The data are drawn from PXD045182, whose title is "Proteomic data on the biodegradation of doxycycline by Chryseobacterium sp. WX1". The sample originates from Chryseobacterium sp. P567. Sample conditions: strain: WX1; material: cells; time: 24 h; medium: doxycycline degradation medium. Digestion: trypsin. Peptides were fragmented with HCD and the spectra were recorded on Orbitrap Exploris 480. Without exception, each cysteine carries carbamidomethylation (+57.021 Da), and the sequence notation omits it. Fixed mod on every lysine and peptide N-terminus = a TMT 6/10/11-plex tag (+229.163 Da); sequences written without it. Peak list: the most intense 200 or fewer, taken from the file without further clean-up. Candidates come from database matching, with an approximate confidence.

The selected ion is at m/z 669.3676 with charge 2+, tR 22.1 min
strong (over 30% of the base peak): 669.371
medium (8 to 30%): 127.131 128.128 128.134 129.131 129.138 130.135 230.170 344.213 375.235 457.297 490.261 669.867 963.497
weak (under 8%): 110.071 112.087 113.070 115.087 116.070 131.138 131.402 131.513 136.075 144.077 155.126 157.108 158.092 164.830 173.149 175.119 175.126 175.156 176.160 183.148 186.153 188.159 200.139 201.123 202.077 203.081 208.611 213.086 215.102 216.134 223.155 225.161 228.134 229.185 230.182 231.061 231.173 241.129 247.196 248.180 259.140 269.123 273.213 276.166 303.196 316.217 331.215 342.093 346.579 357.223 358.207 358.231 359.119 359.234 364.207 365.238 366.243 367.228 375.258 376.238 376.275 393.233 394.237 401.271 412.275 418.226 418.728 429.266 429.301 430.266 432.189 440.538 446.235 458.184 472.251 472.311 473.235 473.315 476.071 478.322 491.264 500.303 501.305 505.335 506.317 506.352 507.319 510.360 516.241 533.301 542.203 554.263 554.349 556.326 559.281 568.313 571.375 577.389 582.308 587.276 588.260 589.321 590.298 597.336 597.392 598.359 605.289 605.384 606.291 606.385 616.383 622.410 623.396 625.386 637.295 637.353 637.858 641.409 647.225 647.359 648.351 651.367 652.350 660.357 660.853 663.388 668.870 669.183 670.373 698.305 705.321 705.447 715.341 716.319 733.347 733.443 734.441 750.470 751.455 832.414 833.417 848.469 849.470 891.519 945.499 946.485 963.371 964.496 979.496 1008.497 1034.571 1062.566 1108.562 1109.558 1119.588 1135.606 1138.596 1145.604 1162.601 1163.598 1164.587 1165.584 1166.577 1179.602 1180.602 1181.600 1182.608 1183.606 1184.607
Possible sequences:
  YIVQDDVTR (prob. 99%)
Formula: C56[13C]4H97N14[15N]O19
Calculated mass: 1336.7190 Da
Error: +1.3 ppm
Matched intensity: 48%
Bond coverage: 8 of 8
Precursor neutral mass: 1336.721 Da
Residues whose order the peaks leave open: none
Fragment assignments: 127.131: tag reporter; 128.134: tag reporter; 128.128: tag reporter; 490.261: y4; 230.170: tag ion; 129.131: tag reporter; 375.235: y3; 129.138: tag reporter; 130.135: tag reporter; 963.497: b6; 175.119: y1; 393.233: b1; 506.317: b2; 848.469: b5; 605.384: b3; 945.499: y8; 605.289: y5; 733.443: b4; 259.140: y2-NH3; 365.238: a1; 832.414: y7; 158.092: y1-NH3; 660.357: p-H2O(2+); 1062.566: b7; 478.322: a2; 733.347: y6; 587.276: y5-H2O; 964.496: b6+i; 491.264: y4+i; 473.235: y4-NH3; 705.447: a4; 276.166: y2; 588.260: y5-NH3; 201.123: int(VT); 112.087: imm(R-NH3); 716.319: y6-NH3; 358.207: y3-NH3; 660.853: p-H2O(2+)+i; 394.237: b1+i; 507.319: b2+i; 472.251: y4-H2O; 849.470: b5+i; 359.119: int(QDD); 606.291: y5+i; 215.102: int(DV); 833.417: y7+i; 1145.604: b8-H2O; 734.441: b4+i; 606.385: b3+i; 1034.571: a7; 231.173: tag ion+i; 376.238: y3+i; 357.223: y3-H2O; 577.389: a3; 231.061: int(DD); 366.243: a1+i; 715.341: y6-H2O; 136.075: imm(Y); 228.134: int(VQ); 157.108: y1-H2O; 200.139: int(VQ-CO); 131.138: tag reporter